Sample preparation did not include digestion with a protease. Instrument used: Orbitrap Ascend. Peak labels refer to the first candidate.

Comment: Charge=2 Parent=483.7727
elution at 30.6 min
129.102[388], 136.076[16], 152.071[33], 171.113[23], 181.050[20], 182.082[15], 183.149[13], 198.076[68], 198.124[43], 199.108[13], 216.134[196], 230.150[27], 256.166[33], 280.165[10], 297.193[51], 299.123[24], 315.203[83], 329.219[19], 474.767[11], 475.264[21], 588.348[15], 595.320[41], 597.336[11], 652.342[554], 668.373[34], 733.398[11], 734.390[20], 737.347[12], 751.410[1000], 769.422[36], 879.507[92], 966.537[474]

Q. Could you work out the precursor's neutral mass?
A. From (m/z − 1.00728) × 2 we get 965.531 Da.

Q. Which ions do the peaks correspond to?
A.
182.082	y1 +Y
595.320	y5
652.342	y6 +G
751.410	y7 +V
879.507	y8 +K
216.134	b2 +SK
315.203	b3 +V
733.398	y7-H2O
734.390	y7-NH3
198.124	b2-H2O
199.108	b2-NH3
297.193	b3-H2O
474.767	parent-H2O 2+
475.264	parent-NH3 2+
966.537	parent
171.113	internal LG
136.076	immonium Y

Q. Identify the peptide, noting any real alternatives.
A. SKVGSRLGY (high)

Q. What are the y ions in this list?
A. y1, y5, y6, y7 and y8.

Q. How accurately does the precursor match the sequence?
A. Calculated m/z: 483.7720; error: +1.5 ppm.

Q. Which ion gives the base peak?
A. At m/z 751.410: y7, corresponding to the last 7 residues (VGSRLGY), charge 1+.

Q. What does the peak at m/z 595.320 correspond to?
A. It is y5 at m/z 595.320: the last 5 residues (SRLGY), charge 1+.